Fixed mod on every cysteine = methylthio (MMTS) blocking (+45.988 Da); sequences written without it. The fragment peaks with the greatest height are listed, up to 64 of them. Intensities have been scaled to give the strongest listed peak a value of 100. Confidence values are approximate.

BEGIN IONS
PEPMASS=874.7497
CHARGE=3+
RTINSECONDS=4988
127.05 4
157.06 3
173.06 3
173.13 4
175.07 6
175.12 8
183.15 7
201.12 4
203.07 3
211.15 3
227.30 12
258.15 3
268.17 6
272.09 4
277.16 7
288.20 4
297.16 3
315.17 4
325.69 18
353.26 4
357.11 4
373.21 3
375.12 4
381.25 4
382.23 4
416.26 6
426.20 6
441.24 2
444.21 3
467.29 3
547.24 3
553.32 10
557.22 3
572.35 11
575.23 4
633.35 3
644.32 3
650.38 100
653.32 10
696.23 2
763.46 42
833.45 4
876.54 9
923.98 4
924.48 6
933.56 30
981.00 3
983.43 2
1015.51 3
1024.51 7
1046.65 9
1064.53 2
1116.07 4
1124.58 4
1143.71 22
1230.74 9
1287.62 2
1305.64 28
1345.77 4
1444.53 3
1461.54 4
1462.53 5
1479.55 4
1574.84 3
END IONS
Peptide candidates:
#1 GDN(+0.98)SSLSNTGNNDDSPLGILPHQIR (fairly confident, 95%)
Mods: deamidation on N3 | Chemical formula: C107H172N34O43 | Theoretical neutral mass: 2621.2318 Da | Explained intensity: 81% | Cleavages seen: 18 of 24 | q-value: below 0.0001 | Order not shown by the fragments: G1-D2, N3-S4, S5-L6, T9-N11, N12-D13
Labelled peaks: 157.06: int. SS-H2O; 173.06: b2; 173.13: int. SL-CO; 175.07: int. SS; 175.12: y1; 183.15: int. PL-CO; 201.12: int. SL; 203.07: int. N(+0.98)S; 211.15: int. PL; 268.17: int. PLG; 277.16: y4 2+; 288.20: y2; 297.16: int. LSN-H2O; 315.17: int. LSN; 325.69: y5 2+; 357.11: b4-H2O; 375.12: b4; 381.25: int. PLGI; 382.23: y6 2+; 416.26: y3; 467.29: y8 2+; 547.24: a6; 553.32: y4; 557.22: b6-H2O; 572.35: y10 2+; 575.23: b6; 633.35: y5-NH3; 650.38: y5; 763.46: y6; 876.54: y7; 923.98: y17 2+; 924.48: y17 2+ iso1; 933.56: y8; 981.00: y18 2+; 1015.51: y19-H2O 2+; 1024.51: y19 2+; 1046.65: y9; 1116.07: y21-NH3 2+; 1124.58: y21 2+; 1143.71: y10; 1230.74: y11; 1345.77: y12; 1461.54: b15-H2O; 1462.53: b15-NH3; 1479.55: b15; 1574.84: y14

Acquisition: Biological source: Arabidopsis thaliana. Experimental condition: strain: Col-0; material: seedlings, 7-day-old; extract: streptavidin pull-down of biotinylated proteins, on-bead trypsin digest. The proteins had been digested by trypsin. The mass spectrometer used was Orbitrap Exploris 480, with HCD as the fragmentation method.